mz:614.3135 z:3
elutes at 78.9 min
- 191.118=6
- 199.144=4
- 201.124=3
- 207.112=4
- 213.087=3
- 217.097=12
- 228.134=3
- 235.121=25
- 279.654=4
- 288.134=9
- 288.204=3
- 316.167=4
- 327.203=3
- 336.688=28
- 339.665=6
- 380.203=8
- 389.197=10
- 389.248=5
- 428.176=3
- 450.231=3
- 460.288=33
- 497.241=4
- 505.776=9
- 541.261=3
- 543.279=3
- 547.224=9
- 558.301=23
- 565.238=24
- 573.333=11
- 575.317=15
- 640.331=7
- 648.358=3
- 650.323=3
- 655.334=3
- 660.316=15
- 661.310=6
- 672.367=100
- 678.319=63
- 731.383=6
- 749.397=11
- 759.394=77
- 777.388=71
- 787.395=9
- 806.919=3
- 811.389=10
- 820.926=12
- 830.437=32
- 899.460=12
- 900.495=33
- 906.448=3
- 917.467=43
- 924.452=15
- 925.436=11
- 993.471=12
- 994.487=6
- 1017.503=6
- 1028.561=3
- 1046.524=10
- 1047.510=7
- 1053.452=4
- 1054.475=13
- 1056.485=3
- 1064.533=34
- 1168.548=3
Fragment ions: 288.20 y2 | 389.25 y3 | 460.29 y4 | 575.32 y5 | 672.37 y6 | 336.69 y6^2+ | 759.39 y7 | 380.20 y7^2+ | 830.44 y8 | 917.47 y9 | 1064.53 y10 | 235.12 b2 | 565.24 b5 | 678.32 b6 | 339.67 b6^2+ | 777.39 b7 | 389.20 b7^2+ | 924.45 b8 | 655.33 y6-NH3 | 899.46 y9-H2O | 450.23 y9-H2O^2+ | 1046.52 y10-H2O | 1047.51 y10-NH3 | 217.10 b4-NH3^2+ | 547.22 b5-H2O | 660.32 b6-H2O | 906.45 b8-H2O | 993.47 b9-H2O | 497.24 b9-H2O^2+ | 650.32 a6 | 749.40 a7 | 213.09 int PD | 428.18 int PSQD | 541.26 int PSQDL | 640.33 int PSQDLV
Top hit: HPSQDLVFSASPDATIR
Confidence: almost certain
Runners-up: none close
Precursor mass error: +3.9 ppm | Bond coverage: 12 of 16 | Source protein: Pre-mRNA-processing factor 19 (PRPF19, Q9UMS4) | Protein positions: 273-289 | Protein's organism: Homo sapiens | Order taken from the database: H1-P2, S3-D5, I16-R17

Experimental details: The sample analysed here came from Homo sapiens. Sample conditions: run type: fraction series; material: cell lysate tryptic digest; method: 2D SCX-RP UHPLC-MS/MS, long gradients; fraction: SCX 50 mM salt step. The peptide ions were fragmented by HCD.